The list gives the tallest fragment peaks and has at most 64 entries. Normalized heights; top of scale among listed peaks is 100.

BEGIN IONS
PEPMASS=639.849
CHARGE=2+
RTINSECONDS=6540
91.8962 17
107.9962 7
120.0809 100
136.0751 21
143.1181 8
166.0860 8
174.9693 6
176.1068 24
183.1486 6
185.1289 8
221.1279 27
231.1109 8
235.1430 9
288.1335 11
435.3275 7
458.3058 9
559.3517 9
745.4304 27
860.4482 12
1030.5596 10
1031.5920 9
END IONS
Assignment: FTGLDWTGLLR (confident, 99%)
Formula: C60H91N15O16; Theoretical neutral mass: 1277.6768 Da; Cleavages seen: 5 of 10; Protein's organism: Homo sapiens; Precursor neutral mass: 1277.683 Da; Residues whose order the peaks leave open: F1-T2, G3-L4, G8-R11
Peaks accounted for: 458.3058 is y4, 559.3517 is y5, 745.4304 is y6, 860.4482 is y7, 1030.5596 is y9, 231.1109 is b2-H2O, 288.1335 is b3-H2O, 221.1279 is a2, 120.0809 is F immonium

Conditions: Source organism: Homo sapiens. Fragmentation by HCD.